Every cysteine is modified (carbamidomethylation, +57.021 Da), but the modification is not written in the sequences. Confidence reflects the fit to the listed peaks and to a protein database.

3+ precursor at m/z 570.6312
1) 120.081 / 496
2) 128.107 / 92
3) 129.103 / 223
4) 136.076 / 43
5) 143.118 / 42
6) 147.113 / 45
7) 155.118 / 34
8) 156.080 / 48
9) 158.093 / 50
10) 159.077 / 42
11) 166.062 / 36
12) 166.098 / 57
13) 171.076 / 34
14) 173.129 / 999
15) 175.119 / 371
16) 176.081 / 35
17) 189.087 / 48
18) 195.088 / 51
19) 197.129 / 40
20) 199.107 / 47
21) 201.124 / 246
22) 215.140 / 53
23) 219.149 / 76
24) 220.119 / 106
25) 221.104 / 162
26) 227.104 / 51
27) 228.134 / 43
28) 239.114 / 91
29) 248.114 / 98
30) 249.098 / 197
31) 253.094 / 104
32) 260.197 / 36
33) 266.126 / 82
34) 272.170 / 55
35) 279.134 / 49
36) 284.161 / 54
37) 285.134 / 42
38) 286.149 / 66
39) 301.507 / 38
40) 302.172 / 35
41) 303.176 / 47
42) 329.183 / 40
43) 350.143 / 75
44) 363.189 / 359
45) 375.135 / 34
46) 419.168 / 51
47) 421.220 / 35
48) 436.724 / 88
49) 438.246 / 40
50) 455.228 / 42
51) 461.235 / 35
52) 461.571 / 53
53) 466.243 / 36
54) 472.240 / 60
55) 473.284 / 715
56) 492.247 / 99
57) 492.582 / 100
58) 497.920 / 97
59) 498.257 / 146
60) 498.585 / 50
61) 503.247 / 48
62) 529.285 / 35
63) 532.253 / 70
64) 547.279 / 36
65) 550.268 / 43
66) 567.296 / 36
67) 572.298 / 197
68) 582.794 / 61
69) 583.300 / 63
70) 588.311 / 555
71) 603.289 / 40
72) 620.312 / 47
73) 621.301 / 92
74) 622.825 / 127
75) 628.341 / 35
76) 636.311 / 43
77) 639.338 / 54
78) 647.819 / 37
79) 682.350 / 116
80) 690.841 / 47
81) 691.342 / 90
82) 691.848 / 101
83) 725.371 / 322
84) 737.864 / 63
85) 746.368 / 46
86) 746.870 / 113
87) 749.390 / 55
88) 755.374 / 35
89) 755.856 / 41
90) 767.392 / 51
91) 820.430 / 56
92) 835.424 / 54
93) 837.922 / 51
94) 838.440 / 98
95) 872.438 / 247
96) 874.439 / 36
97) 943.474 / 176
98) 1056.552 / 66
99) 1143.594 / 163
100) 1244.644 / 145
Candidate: TVQHTSLAFHDGLQR
Certainty: 99%
Share of listed intensity explained: 69% | Backbone bonds with an ion: 13 of 14 | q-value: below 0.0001 | Measured neutral mass: 1708.872 Da | Order not fixed by the main ion series: T1-V2
Annotation:
173.129,a2
473.284,y4
588.311,y5
120.081,immonium F
175.119,y1
363.189,y6++
725.371,y6
872.438,y7
201.124,b2
572.298,y10++
943.474,y8
1143.594,y10
221.104,internal HT-H2O
1244.644,y11
622.825,y11++
682.350,y12-H2O++
746.870,y13-NH3++
253.094,internal HD
691.848,y12++ iso1
838.440,b8
239.114,internal HT
691.342,y12++
436.724,y7++
266.126,internal QH
1056.552,y9
286.149,y2-NH3
472.240,y8++
820.430,b8-H2O
749.390,b7-H2O
284.161,internal TSL-H2O
461.571,y12+++ iso1
158.093,y1-NH3
189.087,internal TS
303.176,y2
746.368,y13-H2O++
550.268,b5-NH3
636.311,b6-H2O
228.134,internal VQ
285.134,internal FH
329.183,b3
438.246,a4
647.819,b12++
466.243,b4
567.296,b5
461.235,y12+++
755.374,y13++
302.172,internal TSL
171.076,internal TS-H2O

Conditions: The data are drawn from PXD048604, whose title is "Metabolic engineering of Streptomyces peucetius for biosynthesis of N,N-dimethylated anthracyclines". Sample organism: Streptomyces peucetius subsp. caesius. For digestion, trypsin was used. Fragmentation was carried out by HCD, with Q Exactive HF as the instrument.